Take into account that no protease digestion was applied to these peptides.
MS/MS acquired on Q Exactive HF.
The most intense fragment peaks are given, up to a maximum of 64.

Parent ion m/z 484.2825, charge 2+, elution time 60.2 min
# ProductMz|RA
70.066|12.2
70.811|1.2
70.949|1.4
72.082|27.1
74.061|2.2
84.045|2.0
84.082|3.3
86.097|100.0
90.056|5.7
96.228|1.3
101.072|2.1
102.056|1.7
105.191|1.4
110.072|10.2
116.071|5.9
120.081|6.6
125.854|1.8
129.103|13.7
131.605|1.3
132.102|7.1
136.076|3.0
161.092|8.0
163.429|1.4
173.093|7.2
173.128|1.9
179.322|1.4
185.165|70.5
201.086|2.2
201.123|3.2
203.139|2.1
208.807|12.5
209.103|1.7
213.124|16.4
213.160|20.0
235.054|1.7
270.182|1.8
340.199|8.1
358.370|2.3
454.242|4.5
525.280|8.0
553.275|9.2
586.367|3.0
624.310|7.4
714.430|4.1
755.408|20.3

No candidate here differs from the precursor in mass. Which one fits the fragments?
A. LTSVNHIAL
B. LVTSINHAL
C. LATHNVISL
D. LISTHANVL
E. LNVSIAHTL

Choice B (LVTSINHAL).

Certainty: 0.98
Interpreted peaks: 86.097 immonium L/I, 185.165 a2, 72.082 immonium V, 755.408 y7, 213.160 b2, 110.072 immonium H, 340.199 y3, 132.102 y1, 454.242 y4, 201.123 internal-VT, 74.061 immonium T, 203.139 y2, 173.128 internal-VT-CO, 209.103 internal-HA